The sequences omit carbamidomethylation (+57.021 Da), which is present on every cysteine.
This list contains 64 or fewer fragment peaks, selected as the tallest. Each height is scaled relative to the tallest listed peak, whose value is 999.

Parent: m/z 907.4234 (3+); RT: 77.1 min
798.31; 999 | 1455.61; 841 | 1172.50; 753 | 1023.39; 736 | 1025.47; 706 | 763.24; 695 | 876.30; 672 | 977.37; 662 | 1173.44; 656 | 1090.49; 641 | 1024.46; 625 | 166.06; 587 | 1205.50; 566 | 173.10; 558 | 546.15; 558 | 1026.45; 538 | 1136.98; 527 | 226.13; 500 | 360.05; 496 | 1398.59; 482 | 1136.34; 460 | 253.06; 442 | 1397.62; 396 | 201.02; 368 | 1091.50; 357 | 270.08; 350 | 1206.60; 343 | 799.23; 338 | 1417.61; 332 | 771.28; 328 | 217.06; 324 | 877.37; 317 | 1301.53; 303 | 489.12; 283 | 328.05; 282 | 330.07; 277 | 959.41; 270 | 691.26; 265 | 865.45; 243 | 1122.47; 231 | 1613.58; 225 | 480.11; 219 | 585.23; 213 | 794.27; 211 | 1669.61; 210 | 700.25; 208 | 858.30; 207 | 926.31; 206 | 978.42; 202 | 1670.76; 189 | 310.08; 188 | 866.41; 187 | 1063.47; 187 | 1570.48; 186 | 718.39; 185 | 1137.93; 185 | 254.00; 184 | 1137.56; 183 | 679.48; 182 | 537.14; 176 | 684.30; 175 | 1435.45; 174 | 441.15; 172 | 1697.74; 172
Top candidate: RPCFSDLTLDETYVPKPFDGESF - 0.99
Molecular formula: C123H178N28O40S
Precursor error: +0.3 ppm
Intensity explained: 42%
Bond coverage: 12 of 22
Neutral mass: 2719.248 Da
Specificity: one end was not made by the enzyme
Peak labels:
y7 798.31
y9 1023.39
b6 763.24
b7 876.30
b8 977.37
b9 1090.49
y1 166.06
b10 1205.50
a2 226.13
y2 253.06
b9 isotope 1091.50
b10 isotope 1206.60
y7 isotope 799.23
b12-H2O 1417.61
b7 isotope 877.37
b8++ 489.12
b8-H2O 959.41
y10 1122.47
b7-H2O 858.30
y8 926.31
b8 isotope 978.42
b12++ 718.39
b12 1435.45
b14 1697.74

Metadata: Peptides were produced with trypsin as the protease. Frag. method: HCD. Fragment m/z values are accurate only to about 0.5.